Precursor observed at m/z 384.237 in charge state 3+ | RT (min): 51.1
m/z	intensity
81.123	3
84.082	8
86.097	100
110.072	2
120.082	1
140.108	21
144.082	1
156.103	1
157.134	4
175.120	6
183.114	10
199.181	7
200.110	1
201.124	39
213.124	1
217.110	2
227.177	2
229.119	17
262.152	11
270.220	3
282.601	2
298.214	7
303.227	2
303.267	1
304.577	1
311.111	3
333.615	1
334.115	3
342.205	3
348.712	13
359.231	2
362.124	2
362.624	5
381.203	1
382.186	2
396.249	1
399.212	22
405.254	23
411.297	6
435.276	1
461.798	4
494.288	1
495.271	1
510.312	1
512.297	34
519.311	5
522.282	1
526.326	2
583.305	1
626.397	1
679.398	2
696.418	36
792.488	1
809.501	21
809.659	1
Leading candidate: LDILK[Propionyl]IHSR [highly likely]
PTMs: propionylation on K5; Elemental formula: C52H91N15O14; Calculated monoisotopic mass: 1149.6870 Da; Species: Homo sapiens
Fragment ions: Imm-L/I at 86.097 | a2 at 201.124 | y5 at 696.418 | y4 at 512.297 | y6^2+ at 405.254 | y3 at 399.212 | y6 at 809.501 | b2 at 229.119 | y5^2+ at 348.712 | y2 at 262.152 | internal-IL-28 at 199.181 | internal-LK[Propionyl] at 298.214 | y1 at 175.120 | internal-ILK[Propionyl] at 411.297 | y8^2+ at 519.311 | y7^2+ at 461.798 | b3 at 342.205 | internal-LK[Propionyl]-28 at 270.220 | y3-17 at 382.186 | y5-17 at 679.398 | internal-IL at 227.177 | internal-DILK[Propionyl] at 526.326 | Imm-H at 110.072 | internal-K[Propionyl]IH at 435.276 | y3-18 at 381.203 | y3^2+ at 200.110 | y6-18^2+ at 396.249 | y4-18 at 494.288 | y4-17 at 495.271

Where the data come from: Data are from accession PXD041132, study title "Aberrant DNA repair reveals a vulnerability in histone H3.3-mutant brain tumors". Sample from Homo sapiens. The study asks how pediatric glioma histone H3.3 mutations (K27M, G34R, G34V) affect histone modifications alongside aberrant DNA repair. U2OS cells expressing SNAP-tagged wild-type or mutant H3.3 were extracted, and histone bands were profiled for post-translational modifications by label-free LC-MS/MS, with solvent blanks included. Experimental condition: strain: U2OS; material: cells (histone gel bands from total extract). The proteins underwent trypsin digestion. How were the spectra acquired? On Q Exactive HF, using HCD.